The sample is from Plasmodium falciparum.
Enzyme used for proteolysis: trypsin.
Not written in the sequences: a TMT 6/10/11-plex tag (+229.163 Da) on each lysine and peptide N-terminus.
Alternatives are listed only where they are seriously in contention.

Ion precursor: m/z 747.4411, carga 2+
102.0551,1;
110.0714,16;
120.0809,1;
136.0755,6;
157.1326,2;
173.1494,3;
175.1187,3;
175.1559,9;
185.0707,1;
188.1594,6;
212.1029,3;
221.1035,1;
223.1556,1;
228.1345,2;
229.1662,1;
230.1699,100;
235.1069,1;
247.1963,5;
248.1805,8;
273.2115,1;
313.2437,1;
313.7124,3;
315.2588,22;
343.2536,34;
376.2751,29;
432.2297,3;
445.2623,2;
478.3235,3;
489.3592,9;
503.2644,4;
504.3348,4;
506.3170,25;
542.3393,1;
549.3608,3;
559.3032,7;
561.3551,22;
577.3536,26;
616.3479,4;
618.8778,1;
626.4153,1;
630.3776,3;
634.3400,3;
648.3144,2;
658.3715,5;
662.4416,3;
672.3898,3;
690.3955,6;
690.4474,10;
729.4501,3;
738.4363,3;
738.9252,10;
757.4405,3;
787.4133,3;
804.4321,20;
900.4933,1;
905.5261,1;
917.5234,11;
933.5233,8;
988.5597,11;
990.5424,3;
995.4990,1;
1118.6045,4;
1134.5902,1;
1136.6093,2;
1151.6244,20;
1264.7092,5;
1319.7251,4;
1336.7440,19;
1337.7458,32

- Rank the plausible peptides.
  - IYAINEGQK [high]

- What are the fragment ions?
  [(102.0551, "imm E"), (136.0755, "imm Y"), (228.1345, "int(IN)"), (230.1699, "tag ion"), (235.1069, "int(YA)"), (315.2588, "a1+"), (343.2536, "b1+"), (376.2751, "y1+"), (478.3235, "a2+"), (504.3348, "y2+"), (506.3170, "b2+"), (549.3608, "a3+"), (561.3551, "y3+"), (577.3536, "b3+"), (672.3898, "y4-H2O+"), (690.3955, "y4+"), (738.4363, "precursor-H2O++"), (738.9252, "precursor-NH3++"), (787.4133, "y5-NH3+"), (900.4933, "y6-NH3+"), (905.5261, "a6+"), (917.5234, "y6+"), (933.5233, "b6+"), (988.5597, "y7+"), (990.5424, "b7+"), (1118.6045, "b8+"), (1134.5902, "y8-NH3+"), (1151.6244, "y8+")]

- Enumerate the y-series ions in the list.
  y1, y2, y3, y4, y6, y7 and y8.

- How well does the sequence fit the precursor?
  That is an error of +1.4 ppm, since the calculated m/z is 747.4400.

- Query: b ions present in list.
  b1, b2, b3, b6, b7 and b8.

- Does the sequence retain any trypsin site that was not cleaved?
  There are none.